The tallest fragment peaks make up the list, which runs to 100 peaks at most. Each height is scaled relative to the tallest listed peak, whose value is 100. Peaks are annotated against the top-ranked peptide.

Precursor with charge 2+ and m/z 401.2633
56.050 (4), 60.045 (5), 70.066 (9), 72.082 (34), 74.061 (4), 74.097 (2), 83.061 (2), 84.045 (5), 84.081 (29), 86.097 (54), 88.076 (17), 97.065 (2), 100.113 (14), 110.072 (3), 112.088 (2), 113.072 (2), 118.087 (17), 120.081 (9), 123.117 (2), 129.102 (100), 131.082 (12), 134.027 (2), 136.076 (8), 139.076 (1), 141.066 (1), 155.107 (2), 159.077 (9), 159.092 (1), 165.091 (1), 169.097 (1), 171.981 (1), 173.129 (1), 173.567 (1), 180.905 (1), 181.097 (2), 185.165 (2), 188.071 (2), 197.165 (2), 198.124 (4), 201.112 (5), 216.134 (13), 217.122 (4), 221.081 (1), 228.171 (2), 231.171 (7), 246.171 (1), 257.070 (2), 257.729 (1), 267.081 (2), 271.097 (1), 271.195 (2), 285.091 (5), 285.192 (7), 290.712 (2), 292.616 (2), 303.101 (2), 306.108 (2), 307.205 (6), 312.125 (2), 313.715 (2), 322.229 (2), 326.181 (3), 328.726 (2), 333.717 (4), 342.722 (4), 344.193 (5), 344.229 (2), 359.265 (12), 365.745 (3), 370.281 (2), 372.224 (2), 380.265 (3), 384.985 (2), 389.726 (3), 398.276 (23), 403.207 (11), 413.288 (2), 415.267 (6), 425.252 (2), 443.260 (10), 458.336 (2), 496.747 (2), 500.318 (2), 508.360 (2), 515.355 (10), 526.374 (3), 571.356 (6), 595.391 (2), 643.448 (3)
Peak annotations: 118.087: y1 | 231.171: y2 | 359.265: y3 | 458.336: y4 | 515.355: y5 | 643.448: y6 | 322.229: y6^2+ | 365.745: y7^2+ | 159.077: b2 | 344.193: b4 | 443.260: b5 | 571.356: b6 | 342.722: b7^2+ | 313.715: y6-NH3^2+ | 141.066: b2-H2O | 326.181: b4-H2O | 425.252: b5-H2O | 333.717: b7-H2O^2+ | 131.082: a2 | 415.267: a5 | 285.192: internal KGV | 372.224: internal SKGV | 398.276: internal GVKL | 413.288: internal KGVK | 60.045: Imm-S | 72.082: Imm-V | 84.081: Imm-K-NH3 | 86.097: Imm-L/I
Candidate: ASKGVKLV, near certain, 99%
Modified residues: none
Elemental formula: C36H68N10O10
Monoisotopic mass: 800.5120 Da
Error: +0.1 ppm
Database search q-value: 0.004
Precursor neutral mass: 800.512 Da

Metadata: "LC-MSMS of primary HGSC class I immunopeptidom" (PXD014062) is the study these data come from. Species of origin: Homo sapiens. The sample: material: ovarian tumor tissue; clinical group: high-grade serous ovarian carcinoma; extract: MHC class I immunoprecipitated peptides (W6/32). The peptides under study were measured in the absence of a protease digestion step. Tandem mass spectra were obtained on Q Exactive HF.